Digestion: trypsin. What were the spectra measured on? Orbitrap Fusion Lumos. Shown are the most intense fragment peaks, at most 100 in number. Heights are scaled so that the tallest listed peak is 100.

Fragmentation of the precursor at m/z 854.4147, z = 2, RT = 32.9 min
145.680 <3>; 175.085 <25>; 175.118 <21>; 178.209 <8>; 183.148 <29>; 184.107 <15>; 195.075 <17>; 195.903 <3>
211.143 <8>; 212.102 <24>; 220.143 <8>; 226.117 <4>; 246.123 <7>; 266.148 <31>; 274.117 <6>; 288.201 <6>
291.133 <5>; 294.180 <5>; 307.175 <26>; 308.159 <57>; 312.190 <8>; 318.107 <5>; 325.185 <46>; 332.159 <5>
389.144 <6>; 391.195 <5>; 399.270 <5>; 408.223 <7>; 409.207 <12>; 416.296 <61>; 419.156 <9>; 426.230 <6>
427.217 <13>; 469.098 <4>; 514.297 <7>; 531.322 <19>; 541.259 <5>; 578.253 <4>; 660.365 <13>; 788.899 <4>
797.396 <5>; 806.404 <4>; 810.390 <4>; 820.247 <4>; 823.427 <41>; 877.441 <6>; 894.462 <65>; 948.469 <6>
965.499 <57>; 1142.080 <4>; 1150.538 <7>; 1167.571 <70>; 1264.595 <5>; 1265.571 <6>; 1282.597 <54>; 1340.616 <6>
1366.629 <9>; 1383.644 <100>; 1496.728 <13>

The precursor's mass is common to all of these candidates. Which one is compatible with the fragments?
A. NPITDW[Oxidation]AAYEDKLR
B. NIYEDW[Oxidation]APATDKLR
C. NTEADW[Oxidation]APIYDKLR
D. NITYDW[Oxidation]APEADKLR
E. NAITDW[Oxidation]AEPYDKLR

A, peptide NPITDW[Oxidation]AAYEDKLR. Counting the matched b and y ions gives 17 for A, 6 for B, 5 for C, 5 for D and 5 for E.

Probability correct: 0.90
Assigned peaks: 175.12 is y1 | 183.15 is PI-CO internal | 184.11 is a2 | 195.08 is b2-NH3 | 211.14 is PI internal | 212.10 is b2 | 246.12 is W[Oxidation]A-CO internal | 274.12 is W[Oxidation]A internal | 288.20 is y2 | 294.18 is PIT-H2O internal | 307.18 is b3-H2O | 308.16 is b3-NH3 | 312.19 is PIT internal | 318.11 is DW[Oxidation] internal | 325.19 is b3 | 389.14 is DW[Oxidation]A internal | 399.27 is y3-NH3 | 408.22 is b4-H2O | 409.21 is b4-NH3 | 416.30 is y3 | 419.16 is TDW[Oxidation] internal | 426.23 is b4 | 427.22 is PITD internal | 514.30 is y4-NH3 | 531.32 is y4 | 541.26 is b5 | 660.37 is y5 | 797.40 is y13²⁺ | 806.40 is y6-NH3 | 823.43 is y6 | 877.44 is y7-NH3 | 894.46 is y7 | 948.47 is y8-NH3 | 965.50 is y8 | 1150.54 is y9-NH3 | 1167.57 is y9 | 1264.60 is y10-H2O | 1265.57 is y10-NH3 | 1282.60 is y10 | 1366.63 is y11-NH3 | 1383.64 is y11 | 1496.73 is y12